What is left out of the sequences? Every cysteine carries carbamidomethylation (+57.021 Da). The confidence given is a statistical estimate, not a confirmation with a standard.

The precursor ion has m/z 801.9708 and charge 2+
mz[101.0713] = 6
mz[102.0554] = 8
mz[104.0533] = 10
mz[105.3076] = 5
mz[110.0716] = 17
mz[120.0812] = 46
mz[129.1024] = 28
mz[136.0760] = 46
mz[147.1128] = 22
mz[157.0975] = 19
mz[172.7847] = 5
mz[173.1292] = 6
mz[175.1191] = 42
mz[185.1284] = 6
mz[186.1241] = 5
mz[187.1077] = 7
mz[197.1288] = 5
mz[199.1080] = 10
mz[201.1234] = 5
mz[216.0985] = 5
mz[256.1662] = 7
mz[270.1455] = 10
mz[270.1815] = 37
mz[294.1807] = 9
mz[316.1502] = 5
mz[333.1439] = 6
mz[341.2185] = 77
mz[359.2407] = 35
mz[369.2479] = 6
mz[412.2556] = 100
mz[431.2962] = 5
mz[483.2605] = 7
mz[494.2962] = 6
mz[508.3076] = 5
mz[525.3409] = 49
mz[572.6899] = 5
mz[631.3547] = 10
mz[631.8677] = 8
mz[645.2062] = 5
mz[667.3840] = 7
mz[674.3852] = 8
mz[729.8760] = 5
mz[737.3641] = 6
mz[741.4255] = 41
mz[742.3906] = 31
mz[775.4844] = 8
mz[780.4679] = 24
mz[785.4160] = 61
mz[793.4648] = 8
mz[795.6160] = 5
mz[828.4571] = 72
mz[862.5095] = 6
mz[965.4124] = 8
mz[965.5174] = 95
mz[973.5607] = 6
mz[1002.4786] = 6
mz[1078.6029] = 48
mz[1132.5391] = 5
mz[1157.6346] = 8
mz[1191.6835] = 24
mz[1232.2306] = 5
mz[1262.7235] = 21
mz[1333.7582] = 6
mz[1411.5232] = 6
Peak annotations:
Q immonium: 101.07
E immonium: 102.06
H immonium: 110.07
a1: 129.10
b1: 157.10
y1: 175.12
int LA: 185.13
int LAA: 256.17
b2: 270.18
b3: 341.22
int LAAL: 369.25
b4: 412.26
y8²⁺: 483.26
b5: 525.34
y11²⁺: 631.87
y12²⁺: 667.38
y6: 741.43
b7: 775.48
precursor-NH3²⁺: 793.46
y7: 828.46
b8: 862.51
y8: 965.52
y9: 1078.60
y10: 1191.68
y11: 1262.72
y12: 1333.76
Peptide call: (+43.01)-LLAALLHSPQLVER, probability 99%
PTMs: carbamylation on the N-terminus
Molecular formula: C72H123N21O20
Theoretical neutral mass: 1601.9253 Da
Mass error: +1.1 ppm
Protein match: Protein NCBP2AS2 (NCBP2AS2, Q69YL0)
Protein positions: 6-19
Precursor neutral mass: 1601.927 Da

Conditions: Origin (species): Homo sapiens. Sample details: material: kidney tissue; method: LC-MS/MS, Q Exactive HF. Proteolysis: trypsin. The experiment used HCD for fragmentation.